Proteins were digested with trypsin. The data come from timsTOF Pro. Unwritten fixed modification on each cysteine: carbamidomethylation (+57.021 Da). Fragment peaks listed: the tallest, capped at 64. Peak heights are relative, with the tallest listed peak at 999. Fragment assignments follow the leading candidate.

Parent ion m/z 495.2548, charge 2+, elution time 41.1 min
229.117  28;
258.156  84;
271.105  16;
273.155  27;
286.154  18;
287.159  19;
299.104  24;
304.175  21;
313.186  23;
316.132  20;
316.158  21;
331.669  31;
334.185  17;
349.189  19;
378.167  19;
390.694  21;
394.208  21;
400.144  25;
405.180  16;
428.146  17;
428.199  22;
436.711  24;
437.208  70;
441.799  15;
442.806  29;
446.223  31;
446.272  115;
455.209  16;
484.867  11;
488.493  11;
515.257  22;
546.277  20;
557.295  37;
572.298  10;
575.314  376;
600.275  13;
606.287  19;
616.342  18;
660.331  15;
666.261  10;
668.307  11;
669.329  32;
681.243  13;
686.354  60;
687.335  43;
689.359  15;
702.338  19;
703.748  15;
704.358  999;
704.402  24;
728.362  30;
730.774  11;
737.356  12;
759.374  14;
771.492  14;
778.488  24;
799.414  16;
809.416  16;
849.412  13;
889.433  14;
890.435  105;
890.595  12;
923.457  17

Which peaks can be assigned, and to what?
446.272 → y4
575.314 → y5
704.358 → y6
890.435 → y7
286.154 → b2
316.158 → y3-NH3
687.335 → y6-NH3
436.711 → y7-H2O++
437.208 → y7-NH3++
258.156 → a2

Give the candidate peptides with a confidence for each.
VWEELTGR (almost certain, 99%)

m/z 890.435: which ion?
m/z 890.435 is due to y7, that is, the last 7 residues (WEELTGR), charge 1+.

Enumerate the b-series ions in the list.
b2.

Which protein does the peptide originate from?
Multifunctional fusion protein (secDF, Q5I6C2), residues 408 to 415; it is shared, with other genes numbering 1.